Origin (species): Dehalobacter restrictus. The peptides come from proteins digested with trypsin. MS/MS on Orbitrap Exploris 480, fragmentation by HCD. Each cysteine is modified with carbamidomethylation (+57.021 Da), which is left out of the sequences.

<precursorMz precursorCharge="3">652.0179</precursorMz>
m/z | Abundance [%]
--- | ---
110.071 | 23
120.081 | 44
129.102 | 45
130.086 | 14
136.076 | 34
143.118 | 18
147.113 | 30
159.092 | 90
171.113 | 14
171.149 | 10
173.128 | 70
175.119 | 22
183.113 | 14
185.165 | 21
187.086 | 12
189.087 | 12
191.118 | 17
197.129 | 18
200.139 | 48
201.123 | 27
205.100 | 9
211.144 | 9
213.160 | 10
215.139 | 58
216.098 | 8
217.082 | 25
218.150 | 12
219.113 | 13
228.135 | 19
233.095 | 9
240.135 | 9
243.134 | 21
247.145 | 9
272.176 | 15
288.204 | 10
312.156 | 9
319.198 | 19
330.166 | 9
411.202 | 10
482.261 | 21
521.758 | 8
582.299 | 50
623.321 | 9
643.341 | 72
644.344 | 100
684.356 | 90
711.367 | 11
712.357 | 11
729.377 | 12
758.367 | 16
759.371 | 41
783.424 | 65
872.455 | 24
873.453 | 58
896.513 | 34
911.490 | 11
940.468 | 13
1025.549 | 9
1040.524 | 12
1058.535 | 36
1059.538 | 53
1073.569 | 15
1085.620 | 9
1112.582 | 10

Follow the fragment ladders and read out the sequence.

At charge 3+, a precursor m/z of 652.0179 gives a neutral mass of 1953.032 Da.

Reading the y ions from the C-terminus, with water plus a proton (19.018) as the start:
y1 147.113: +128.095 = K
y2 218.150: +71.037 = A
y3 319.198: +101.048 = T
y4 482.261: +163.063 = Y
y6 684.356: +202.095 = maybe A + M, or T + T; order not shown
y7 783.424: +99.068 = V
y8 896.513: +113.089 = L/I
y9 1025.549: +129.036 = E
y10 1112.582: +87.033 = S
Final y -> MH+: 841.46 = a gap, left open

Start at 1.007 (a proton) and follow the b series from the N-terminus:
b 729.377: +728.370 = a gap, left open
b 1058.535: +329.158 = a gap, left open

Joining the ladders at b 729.377 and y 1112.582: 113.09 = L/I

From these steps alone: <728.370>LSELV<202.095>YTAK. I and L are not distinguished.

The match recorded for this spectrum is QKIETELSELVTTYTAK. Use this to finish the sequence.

728.370: QKIETE, 728.370 by calculation
202.095: TT, 202.095 by calculation
Peptide mass: 1953.031 Da (calculated).

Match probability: 99%
Matched peaks:
b2-H2O++	120.08
y1-H2O	129.10
y1-NH3	130.09
immonium Y	136.08
y1	147.11
y2-H2O	200.14
y2-NH3	201.12
y2	218.15
b2-NH3	240.14
int. ELS-H2O	312.16
y3	319.20
int. ELS	330.17
y4	482.26
y6	684.36
b6-H2O	711.37
b6-NH3	712.36
b6	729.38
y7	783.42
y8	896.51
b8-H2O	911.49
y9	1025.55
b9-H2O	1040.52
b9	1058.54
y10	1112.58